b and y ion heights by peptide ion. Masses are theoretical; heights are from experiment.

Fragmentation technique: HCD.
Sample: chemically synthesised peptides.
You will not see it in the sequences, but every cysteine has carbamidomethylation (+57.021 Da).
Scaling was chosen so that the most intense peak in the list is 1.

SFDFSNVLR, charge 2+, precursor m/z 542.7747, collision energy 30
<peaks>
peak_mz=175.119, rel_int=0.09, annotation=y1
peak_mz=235.108, rel_int=0.32, annotation=b2
peak_mz=288.203, rel_int=0.05, annotation=y2
peak_mz=350.135, rel_int=0.27, annotation=b3
peak_mz=387.271, rel_int=0.03, annotation=y3
peak_mz=501.314, rel_int=0.09, annotation=y4
peak_mz=588.346, rel_int=0.38, annotation=y5
peak_mz=735.415, rel_int=0.42, annotation=y6
peak_mz=850.442, rel_int=1.00, annotation=y7
peak_mz=997.510, rel_int=0.01, annotation=y8
</peaks>

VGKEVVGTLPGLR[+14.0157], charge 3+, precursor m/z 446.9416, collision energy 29
<peaks>
peak_mz=157.097, rel_int=0.01, annotation=b2
peak_mz=189.135, rel_int=0.05, annotation=y1
peak_mz=228.650, rel_int=0.35, annotation=y4^2+
peak_mz=285.192, rel_int=0.03, annotation=b3
peak_mz=302.219, rel_int=0.01, annotation=y2
peak_mz=359.240, rel_int=0.12, annotation=y3
peak_mz=414.235, rel_int=0.03, annotation=b4
peak_mz=456.293, rel_int=1.00, annotation=y4
peak_mz=513.303, rel_int=0.07, annotation=b5
peak_mz=569.377, rel_int=0.05, annotation=y5
peak_mz=612.372, rel_int=0.05, annotation=b6
peak_mz=669.393, rel_int=0.03, annotation=b7
peak_mz=670.425, rel_int=0.02, annotation=y6
peak_mz=727.446, rel_int=0.06, annotation=y7
peak_mz=770.441, rel_int=0.15, annotation=b8
peak_mz=883.525, rel_int=0.02, annotation=b9
</peaks>

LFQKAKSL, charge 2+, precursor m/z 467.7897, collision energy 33
<peaks>
peak_mz=132.102, rel_int=0.31, annotation=y1
peak_mz=219.134, rel_int=0.62, annotation=y2
peak_mz=261.160, rel_int=0.49, annotation=b2
peak_mz=337.713, rel_int=0.11, annotation=y6^2+
peak_mz=347.229, rel_int=0.35, annotation=y3
peak_mz=389.218, rel_int=0.21, annotation=b3
peak_mz=402.242, rel_int=0.26, annotation=b7^2+
peak_mz=411.248, rel_int=0.97, annotation=y7^2+
peak_mz=418.266, rel_int=0.41, annotation=y4
peak_mz=517.313, rel_int=0.05, annotation=b4
peak_mz=546.361, rel_int=1.00, annotation=y5
peak_mz=588.350, rel_int=0.29, annotation=b5
peak_mz=674.420, rel_int=0.86, annotation=y6
peak_mz=716.445, rel_int=0.09, annotation=b6
peak_mz=803.477, rel_int=0.12, annotation=b7
peak_mz=821.488, rel_int=0.92, annotation=y7
</peaks>

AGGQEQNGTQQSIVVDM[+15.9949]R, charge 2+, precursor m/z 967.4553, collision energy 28
<peaks>
peak_mz=129.066, rel_int=0.02, annotation=b2
peak_mz=175.119, rel_int=0.12, annotation=y1
peak_mz=186.087, rel_int=0.07, annotation=b3
peak_mz=314.146, rel_int=0.15, annotation=b4
peak_mz=322.154, rel_int=0.56, annotation=y2
peak_mz=437.181, rel_int=0.95, annotation=y3
peak_mz=443.188, rel_int=0.23, annotation=b5
peak_mz=536.250, rel_int=0.94, annotation=y4
peak_mz=571.247, rel_int=0.17, annotation=b6
peak_mz=635.318, rel_int=1.00, annotation=y5
peak_mz=685.290, rel_int=0.18, annotation=b7
peak_mz=742.311, rel_int=0.05, annotation=b8
peak_mz=746.365, rel_int=0.04, annotation=y13^2+
peak_mz=748.402, rel_int=0.22, annotation=y6
peak_mz=810.886, rel_int=0.03, annotation=y14^2+
peak_mz=835.434, rel_int=0.48, annotation=y7
peak_mz=843.359, rel_int=0.10, annotation=b9
peak_mz=874.915, rel_int=0.01, annotation=y15^2+
peak_mz=903.426, rel_int=0.07, annotation=y16^2+
peak_mz=931.937, rel_int=0.02, annotation=y17^2+
peak_mz=963.493, rel_int=0.35, annotation=y8
peak_mz=971.418, rel_int=0.14, annotation=b10
peak_mz=1091.551, rel_int=0.27, annotation=y9
peak_mz=1099.476, rel_int=0.13, annotation=b11
peak_mz=1192.599, rel_int=0.13, annotation=y10
peak_mz=1249.620, rel_int=0.40, annotation=y11
peak_mz=1363.663, rel_int=0.31, annotation=y12
peak_mz=1398.661, rel_int=0.13, annotation=b14
peak_mz=1491.722, rel_int=0.11, annotation=y13
peak_mz=1497.729, rel_int=0.09, annotation=b15
peak_mz=1612.756, rel_int=0.04, annotation=b16
peak_mz=1620.765, rel_int=0.03, annotation=y14
</peaks>

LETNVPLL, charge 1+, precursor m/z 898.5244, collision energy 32
<peaks>
peak_mz=243.134, rel_int=0.41, annotation=b2
peak_mz=245.186, rel_int=0.18, annotation=y2
peak_mz=342.239, rel_int=1.00, annotation=y3
peak_mz=344.182, rel_int=0.17, annotation=b3
peak_mz=441.307, rel_int=0.10, annotation=y4
peak_mz=458.225, rel_int=0.40, annotation=b4
peak_mz=557.293, rel_int=0.66, annotation=b5
peak_mz=767.430, rel_int=0.03, annotation=b7
</peaks>

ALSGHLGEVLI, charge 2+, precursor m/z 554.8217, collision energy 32
<peaks>
peak_mz=132.102, rel_int=0.43, annotation=y1
peak_mz=185.128, rel_int=0.08, annotation=b2
peak_mz=245.186, rel_int=0.33, annotation=y2
peak_mz=383.198, rel_int=0.03, annotation=b8^2+
peak_mz=419.245, rel_int=0.03, annotation=y8^2+
peak_mz=466.241, rel_int=0.21, annotation=b5
peak_mz=579.325, rel_int=0.27, annotation=b6
peak_mz=636.346, rel_int=0.09, annotation=b7
peak_mz=765.389, rel_int=0.86, annotation=b8
peak_mz=837.483, rel_int=0.07, annotation=y8
peak_mz=864.457, rel_int=1.00, annotation=b9
peak_mz=924.515, rel_int=0.05, annotation=y9
peak_mz=977.541, rel_int=0.18, annotation=b10
</peaks>

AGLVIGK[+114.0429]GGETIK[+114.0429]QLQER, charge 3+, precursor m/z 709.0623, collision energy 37
<peaks>
peak_mz=129.066, rel_int=0.05, annotation=b2
peak_mz=175.119, rel_int=0.28, annotation=y1
peak_mz=242.150, rel_int=1.00, annotation=b3
peak_mz=304.162, rel_int=0.20, annotation=y2
peak_mz=341.218, rel_int=0.25, annotation=b4
peak_mz=432.220, rel_int=0.36, annotation=y3
peak_mz=458.254, rel_int=0.08, annotation=y6^2+
peak_mz=545.304, rel_int=0.41, annotation=y4
peak_mz=629.841, rel_int=0.05, annotation=y9^2+
peak_mz=673.363, rel_int=0.67, annotation=y5
peak_mz=686.863, rel_int=0.04, annotation=y11^2+
peak_mz=807.932, rel_int=0.14, annotation=y12^2+
peak_mz=836.442, rel_int=0.15, annotation=y13^2+
peak_mz=892.984, rel_int=0.03, annotation=y14^2+
peak_mz=915.501, rel_int=0.88, annotation=y6
peak_mz=1028.585, rel_int=0.26, annotation=y7
peak_mz=1129.632, rel_int=0.35, annotation=y8
peak_mz=1258.675, rel_int=0.15, annotation=y9
peak_mz=1315.696, rel_int=0.26, annotation=y10
peak_mz=1372.718, rel_int=0.75, annotation=y11
peak_mz=1671.877, rel_int=0.03, annotation=y13
</peaks>